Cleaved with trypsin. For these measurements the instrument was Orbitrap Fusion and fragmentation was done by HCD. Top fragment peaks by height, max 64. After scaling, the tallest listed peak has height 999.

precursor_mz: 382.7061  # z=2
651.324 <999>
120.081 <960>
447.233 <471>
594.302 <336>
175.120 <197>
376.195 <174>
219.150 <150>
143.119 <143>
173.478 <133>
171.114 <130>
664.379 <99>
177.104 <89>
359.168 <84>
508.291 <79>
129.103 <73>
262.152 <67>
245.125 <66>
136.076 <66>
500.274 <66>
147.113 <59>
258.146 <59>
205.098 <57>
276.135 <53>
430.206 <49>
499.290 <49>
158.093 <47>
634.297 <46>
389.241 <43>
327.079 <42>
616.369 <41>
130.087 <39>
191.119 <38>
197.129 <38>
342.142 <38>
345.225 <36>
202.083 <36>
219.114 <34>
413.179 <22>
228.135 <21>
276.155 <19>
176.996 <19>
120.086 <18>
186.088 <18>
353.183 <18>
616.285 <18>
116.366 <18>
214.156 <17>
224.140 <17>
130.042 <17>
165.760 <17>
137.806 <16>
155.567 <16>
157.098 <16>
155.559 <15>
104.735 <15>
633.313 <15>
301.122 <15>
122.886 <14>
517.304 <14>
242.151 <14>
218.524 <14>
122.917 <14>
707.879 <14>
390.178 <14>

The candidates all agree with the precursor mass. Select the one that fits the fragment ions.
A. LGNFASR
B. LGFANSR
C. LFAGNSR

Option B. Matched b and y fragment ions: 5 for A, 7 for B and 4 for C.

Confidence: very strong, 99%
Assignments: 120.081 [imm F], 143.119 [a2], 158.093 [y1-NH3], 171.114 [b2], 175.120 [y1], 177.104 [int GF-CO], 186.088 [int AN], 191.119 [int FA-CO], 202.083 [int NS], 205.098 [int GF], 219.114 [int FA], 245.125 [y2-NH3], 262.152 [y2], 276.135 [int GFA], 359.168 [y3-NH3], 376.195 [y3], 390.178 [int GFAN], 430.206 [y4-NH3], 447.233 [y4], 594.302 [y5], 633.313 [y6-H2O], 634.297 [y6-NH3], 651.324 [y6]